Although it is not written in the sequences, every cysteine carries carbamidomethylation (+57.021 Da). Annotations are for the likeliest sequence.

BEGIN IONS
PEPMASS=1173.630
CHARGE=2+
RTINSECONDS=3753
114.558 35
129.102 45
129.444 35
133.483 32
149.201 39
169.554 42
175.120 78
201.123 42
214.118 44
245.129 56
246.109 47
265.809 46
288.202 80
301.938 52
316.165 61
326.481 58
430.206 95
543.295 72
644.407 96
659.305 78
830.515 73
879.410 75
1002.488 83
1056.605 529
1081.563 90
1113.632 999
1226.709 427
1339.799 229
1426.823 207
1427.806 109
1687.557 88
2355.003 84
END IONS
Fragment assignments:
175.12 → y1
201.12 → internal SL
245.13 → internal PF
288.20 → y2
316.17 → internal PFA
430.21 → internal PFAN
543.30 → internal PFANL
644.41 → y6
1056.61 → y10
1113.63 → y11
1226.71 → y12
1339.80 → y13
1426.82 → y14
Putative peptide: VMPFANLM[Oxidation]SLLGPSIDSVAVLR
Confidence: 65%
Other contenders: VM[Oxidation]PFANLMSLLGPSIDSVAVLR (20%)
The site of the modification is ambiguous.
Source protein: DNA-directed RNA polymerase III subunit RPC5 (POLR3E, Q9NVU0)

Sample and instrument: This sample is of Homo sapiens origin. Digestion was done with trypsin. Peptides were fragmented with HCD.